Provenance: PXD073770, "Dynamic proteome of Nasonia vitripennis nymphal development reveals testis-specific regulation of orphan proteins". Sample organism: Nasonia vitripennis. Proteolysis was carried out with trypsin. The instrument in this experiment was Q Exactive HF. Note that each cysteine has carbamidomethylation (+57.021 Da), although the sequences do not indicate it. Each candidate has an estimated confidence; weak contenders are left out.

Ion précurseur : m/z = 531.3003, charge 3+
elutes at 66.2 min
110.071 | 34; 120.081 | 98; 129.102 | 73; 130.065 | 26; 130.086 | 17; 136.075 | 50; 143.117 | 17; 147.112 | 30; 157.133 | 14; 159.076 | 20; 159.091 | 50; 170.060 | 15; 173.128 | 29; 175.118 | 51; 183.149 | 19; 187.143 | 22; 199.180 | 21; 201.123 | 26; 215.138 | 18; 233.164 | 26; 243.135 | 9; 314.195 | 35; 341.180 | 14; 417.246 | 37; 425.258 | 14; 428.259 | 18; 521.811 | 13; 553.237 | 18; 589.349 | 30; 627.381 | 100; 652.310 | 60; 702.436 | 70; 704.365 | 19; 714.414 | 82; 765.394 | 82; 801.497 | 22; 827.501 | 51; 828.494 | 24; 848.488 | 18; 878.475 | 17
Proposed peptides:
* KFNM[+31.9898]VIISPILER (85%)
Modified residues: dioxidation on M4 | Chemical formula: C72H122N18O20S | Monoisotopic mass: 1590.8803 Da | Mass error: -0.8 ppm | Explained intensity: 51% | Backbone bonds with an ion: 7 of 12 | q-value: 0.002 | Organism: Nasonia vitripennis | Observed mass: 1590.879 Da
Annotated peaks:
mz,ion
120.081,immonium F
173.128,internal IS-CO
175.118,y1
201.123,internal IS
215.138,internal LE-CO
243.135,internal LE
314.195,y5++
417.246,y3
553.237,b4
627.381,y5
652.310,b5
714.414,y6
765.394,b6
827.501,y7
878.475,b7